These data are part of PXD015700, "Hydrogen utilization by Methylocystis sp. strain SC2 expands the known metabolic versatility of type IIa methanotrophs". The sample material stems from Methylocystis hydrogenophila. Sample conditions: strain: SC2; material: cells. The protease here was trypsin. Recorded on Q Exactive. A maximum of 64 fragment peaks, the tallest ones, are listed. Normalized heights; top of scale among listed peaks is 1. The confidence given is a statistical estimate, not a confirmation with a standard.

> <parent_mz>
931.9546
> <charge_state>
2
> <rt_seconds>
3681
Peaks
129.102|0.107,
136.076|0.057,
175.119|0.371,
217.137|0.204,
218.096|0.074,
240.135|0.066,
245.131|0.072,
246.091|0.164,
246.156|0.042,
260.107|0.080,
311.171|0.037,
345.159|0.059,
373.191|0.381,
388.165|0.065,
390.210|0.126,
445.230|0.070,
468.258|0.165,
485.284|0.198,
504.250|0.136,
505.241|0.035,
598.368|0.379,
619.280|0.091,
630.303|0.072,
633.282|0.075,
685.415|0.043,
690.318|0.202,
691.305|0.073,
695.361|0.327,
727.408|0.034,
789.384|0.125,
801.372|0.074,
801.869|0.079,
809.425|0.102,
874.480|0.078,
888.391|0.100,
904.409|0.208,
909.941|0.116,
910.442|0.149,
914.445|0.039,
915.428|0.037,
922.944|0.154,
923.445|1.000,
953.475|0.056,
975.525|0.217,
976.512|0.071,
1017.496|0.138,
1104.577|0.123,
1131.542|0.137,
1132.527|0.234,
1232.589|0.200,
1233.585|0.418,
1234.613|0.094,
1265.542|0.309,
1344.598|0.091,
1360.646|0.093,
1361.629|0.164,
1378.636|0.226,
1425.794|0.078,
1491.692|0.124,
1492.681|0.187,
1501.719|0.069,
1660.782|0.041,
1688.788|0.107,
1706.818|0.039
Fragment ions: {"175.119": "y(1)", "218.096": "a(2)", "240.135": "int. PAA", "246.091": "b(2)", "246.156": "y(2)", "311.171": "int. PAAA", "345.159": "b(3)", "468.258": "y(5)-NH3", "485.284": "y(5)", "598.368": "y(6)", "630.303": "b(5)", "633.282": "b(10)²⁺", "695.361": "y(12)²⁺", "727.408": "y(7)", "809.425": "y(14)²⁺", "874.480": "y(8)", "888.391": "b(7)", "922.944": "p-H2O²⁺", "923.445": "p-NH3²⁺", "975.525": "y(9)", "1104.577": "y(10)", "1265.542": "b(10)", "1378.636": "b(11)", "1501.719": "y(13)-NH3", "1688.788": "b(15)"}
Sequences that fit:
1. NMVEREETFELPAAAR: very high, 99%
Elemental formula: C79H127N23O27S
Error: -2.5 ppm
Precursor neutral mass: 1861.895 Da
Order not fixed by the main ion series: N1-M2, P12-A14
Probable second peptide in the scan: MIQMQTNLDVADNSGAR [z=2] - b(2) 245.131, b(3) 373.191, y(4) 390.210, y(5) 504.250, y(6) 619.280, y(7) 690.318, y(8) 789.384, y(9) 904.409, y(10) 1017.496, y(11) 1131.542, y(12) 1232.589, y(13) 1360.646, y(14) 1491.692